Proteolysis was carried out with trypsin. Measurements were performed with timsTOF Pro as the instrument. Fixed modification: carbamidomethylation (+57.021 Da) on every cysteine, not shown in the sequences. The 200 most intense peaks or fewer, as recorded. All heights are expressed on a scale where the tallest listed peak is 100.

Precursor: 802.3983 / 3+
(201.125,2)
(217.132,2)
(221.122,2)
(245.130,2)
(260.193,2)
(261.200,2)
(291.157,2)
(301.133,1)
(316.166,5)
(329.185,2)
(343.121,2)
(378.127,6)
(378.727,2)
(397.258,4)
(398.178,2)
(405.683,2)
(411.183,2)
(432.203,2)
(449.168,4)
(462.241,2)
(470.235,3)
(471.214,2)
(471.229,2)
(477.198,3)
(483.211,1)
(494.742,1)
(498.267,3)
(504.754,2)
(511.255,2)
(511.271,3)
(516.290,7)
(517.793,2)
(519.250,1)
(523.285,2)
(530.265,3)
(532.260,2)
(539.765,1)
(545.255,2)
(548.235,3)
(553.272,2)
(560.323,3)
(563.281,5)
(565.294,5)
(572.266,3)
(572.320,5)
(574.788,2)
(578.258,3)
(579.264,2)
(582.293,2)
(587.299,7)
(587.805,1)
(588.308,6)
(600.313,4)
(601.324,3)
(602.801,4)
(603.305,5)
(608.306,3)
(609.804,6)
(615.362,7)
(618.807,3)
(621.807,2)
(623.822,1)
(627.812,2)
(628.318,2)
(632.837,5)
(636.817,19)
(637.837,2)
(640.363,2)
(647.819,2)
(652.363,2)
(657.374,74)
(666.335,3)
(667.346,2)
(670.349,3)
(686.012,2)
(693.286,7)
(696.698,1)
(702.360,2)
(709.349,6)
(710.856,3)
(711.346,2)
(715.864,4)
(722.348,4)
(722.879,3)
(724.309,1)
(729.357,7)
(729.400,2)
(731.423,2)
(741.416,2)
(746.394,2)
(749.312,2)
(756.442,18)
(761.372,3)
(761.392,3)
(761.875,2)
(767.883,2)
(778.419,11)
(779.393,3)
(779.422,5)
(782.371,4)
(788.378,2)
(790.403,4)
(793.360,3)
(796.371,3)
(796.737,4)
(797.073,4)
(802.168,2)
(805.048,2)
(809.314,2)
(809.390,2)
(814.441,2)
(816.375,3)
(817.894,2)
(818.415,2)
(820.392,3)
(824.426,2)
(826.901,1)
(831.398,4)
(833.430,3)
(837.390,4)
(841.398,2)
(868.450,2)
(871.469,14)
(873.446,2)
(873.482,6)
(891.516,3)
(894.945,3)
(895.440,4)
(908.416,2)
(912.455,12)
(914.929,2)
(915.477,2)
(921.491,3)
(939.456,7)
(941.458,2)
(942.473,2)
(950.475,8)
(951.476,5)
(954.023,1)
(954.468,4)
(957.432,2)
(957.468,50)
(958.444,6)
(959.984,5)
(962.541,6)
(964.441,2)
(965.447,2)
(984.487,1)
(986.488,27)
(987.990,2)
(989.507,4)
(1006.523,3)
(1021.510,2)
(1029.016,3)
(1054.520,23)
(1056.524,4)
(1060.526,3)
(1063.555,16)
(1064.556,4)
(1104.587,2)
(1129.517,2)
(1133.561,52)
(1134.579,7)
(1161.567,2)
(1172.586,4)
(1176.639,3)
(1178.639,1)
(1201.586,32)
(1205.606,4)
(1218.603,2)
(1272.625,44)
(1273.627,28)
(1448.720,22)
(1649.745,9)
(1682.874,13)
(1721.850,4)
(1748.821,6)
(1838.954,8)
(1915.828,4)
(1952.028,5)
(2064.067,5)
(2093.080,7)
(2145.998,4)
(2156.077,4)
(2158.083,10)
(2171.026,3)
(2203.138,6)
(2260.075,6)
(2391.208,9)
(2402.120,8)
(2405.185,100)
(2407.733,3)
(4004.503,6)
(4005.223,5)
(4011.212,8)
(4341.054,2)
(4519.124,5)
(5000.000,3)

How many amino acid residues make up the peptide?
It has 20 residues.

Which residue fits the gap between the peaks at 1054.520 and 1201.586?
With a residue mass of 147.068, phenylalanine (F) matches the gap of 147.066.

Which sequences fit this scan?
TFTHLELDPFAFDDVPYHIK, 99%

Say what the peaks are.
int. PF-CO 217.132 | int. PF 245.130 | y(2) 260.193 | int. PFA 316.166 | y(5)²⁺ 329.185 | int. FDD 378.127 | y(6)²⁺ 378.727 | y(3) 397.258 | int. AFDD 449.168 | b(8)-H2O²⁺ 470.235 | int. FDDV 477.198 | y(4) 560.323 | a(5) 572.320 | int. PFAFD 578.258 | int. PFAFD+i 579.264 | b(5) 600.313 | y(10)²⁺ 602.801 | y(10)²⁺+i 603.305 | b(11)-H2O²⁺ 627.812 | b(11)-H2O²⁺+i 628.318 | b(11)²⁺ 636.817 | y(5) 657.374 | y(17)³⁺ 686.012 | int. PFAFDD 693.286 | b(6)-H2O 711.346 | y(12)-H2O²⁺ 715.864 | b(6) 729.357 | y(6) 756.442 | y(13)²⁺ 782.371 | b(14)-H2O²⁺ 816.375 | b(7)-H2O 824.426 | y(7) 871.469 | b(8)-H2O 939.456 | b(8) 957.468 | y(16)²⁺ 959.984 | y(8) 986.488 | b(9) 1054.520 | y(9) 1133.561 | b(10) 1201.586 | b(11) 1272.625 | b(11)+i 1273.627 | y(12) 1448.720 | b(14) 1649.745 | b(15) 1748.821 | b(18) 2145.998 | precursor 2405.185